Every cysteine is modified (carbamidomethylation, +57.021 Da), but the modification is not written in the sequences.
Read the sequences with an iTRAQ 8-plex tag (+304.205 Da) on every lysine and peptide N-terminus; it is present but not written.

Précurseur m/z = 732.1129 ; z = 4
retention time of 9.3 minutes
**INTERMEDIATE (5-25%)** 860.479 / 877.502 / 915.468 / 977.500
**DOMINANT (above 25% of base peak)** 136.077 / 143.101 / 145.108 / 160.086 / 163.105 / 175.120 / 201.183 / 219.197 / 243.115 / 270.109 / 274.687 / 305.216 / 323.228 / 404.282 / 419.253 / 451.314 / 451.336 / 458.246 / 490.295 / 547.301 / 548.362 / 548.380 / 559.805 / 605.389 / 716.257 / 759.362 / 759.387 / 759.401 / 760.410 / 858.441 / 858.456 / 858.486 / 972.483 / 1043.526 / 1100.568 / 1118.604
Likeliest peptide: GGAGPDVGGAGAGDDDYAPSGGSGAGPK [probable]
Modified residues: only the fixed ones
Molecular formula: C108[13C]14H189N35[15N]2O46
Monoisotopic mass: 2924.3998 Da
Intensity explained: 51%
Cleavages seen: 14 of 27
Species: Arachis hypogaea
Precursor neutral mass: 2924.422 Da
Peptide ends: one end was not made by the enzyme
Order taken from the database: G1-G2, P5-D6, A12-A18, P19-G21, G22-A25
Matched peaks:
- 451.314: y1
- 548.362: y2
- 274.687: y2++
- 605.389: y3
- 877.502: y7
- 1118.604: y10
- 559.805: y10++
- 419.253: b2
- 490.295: b3
- 547.301: b4
- 759.387: b6
- 858.456: b7
- 915.468: b8
- 972.483: b9
- 1043.526: b10
- 1100.568: b11
- 860.479: y7-NH3
- 136.077: imm(Y)

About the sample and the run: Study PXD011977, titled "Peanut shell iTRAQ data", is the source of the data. Taxonomy: Arachis hypogaea. Experimental condition: run type: fraction series; material: shell; extract: high-pH reversed-phase peptide fraction; itraq channels: mixed treatment conditions. Digested with trypsin. Data acquired on TripleTOF 5600.